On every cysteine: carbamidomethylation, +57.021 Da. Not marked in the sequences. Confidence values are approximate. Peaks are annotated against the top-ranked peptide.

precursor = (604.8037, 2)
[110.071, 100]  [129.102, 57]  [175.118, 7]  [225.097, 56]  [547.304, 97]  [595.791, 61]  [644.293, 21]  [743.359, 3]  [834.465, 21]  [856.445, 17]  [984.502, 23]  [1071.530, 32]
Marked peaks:
110.071 → Imm-H
175.118 → y1
225.097 → b2
595.791 → prec-H2O^2
644.293 → y5
743.359 → y6
856.445 → y7
984.502 → y8
1071.530 → y9
Proposed peptides: {"HSQLVTHACR": "99%"}
Precursor mass error: +4.0 ppm; From protein: Fused O(6)-alkylguanine DNA alkyltransferase-transcriptional activator (ada, Q88PZ2); Residues: 79-88; Measured neutral mass: 1207.593 Da

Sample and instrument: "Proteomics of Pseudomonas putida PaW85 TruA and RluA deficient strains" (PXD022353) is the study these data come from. The analysed material came from Pseudomonas putida KT2440. The study asks how loss of the tRNA pseudouridine synthases TruA or RluA changes the proteome of Pseudomonas putida, in relation to an elevated mutation frequency. Wild-type, truA deletion and rluA deletion strains were grown in three independent cultures each to mid-log phase and compared by label-free whole-cell proteomics. Cleavage enzyme: trypsin. Spectra from LTQ Orbitrap XL.